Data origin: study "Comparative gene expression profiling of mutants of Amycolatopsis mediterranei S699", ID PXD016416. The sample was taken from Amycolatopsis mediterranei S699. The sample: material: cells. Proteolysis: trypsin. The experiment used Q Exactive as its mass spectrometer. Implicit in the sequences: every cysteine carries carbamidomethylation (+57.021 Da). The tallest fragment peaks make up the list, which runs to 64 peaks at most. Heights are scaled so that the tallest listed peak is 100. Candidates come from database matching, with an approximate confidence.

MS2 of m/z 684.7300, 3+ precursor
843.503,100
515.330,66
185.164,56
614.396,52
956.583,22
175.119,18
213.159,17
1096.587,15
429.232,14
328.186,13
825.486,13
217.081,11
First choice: VLDTPLAESGIIGTAVGLAVR (probable, 90%)
Mods: none | Chemical formula: C91H158N24O29 | Calculated monoisotopic mass: 2051.1627 Da | Backbone bonds with an ion: 8 of 20 | Protein: Pyruvate dehydrogenase E1 component subunit beta (RAM_47270, A0A9R0UE81) | Position in protein: 56-76 | Taxon: Amycolatopsis mediterranei | Neutral mass: 2051.168 Da
Fragment matches:
175.12,y1
185.16,a2
213.16,b2
217.08,internal DT
328.19,b3
429.23,b4
515.33,y5
614.40,y6
825.49,y9-18
843.50,y9
956.58,y10
1096.59,b11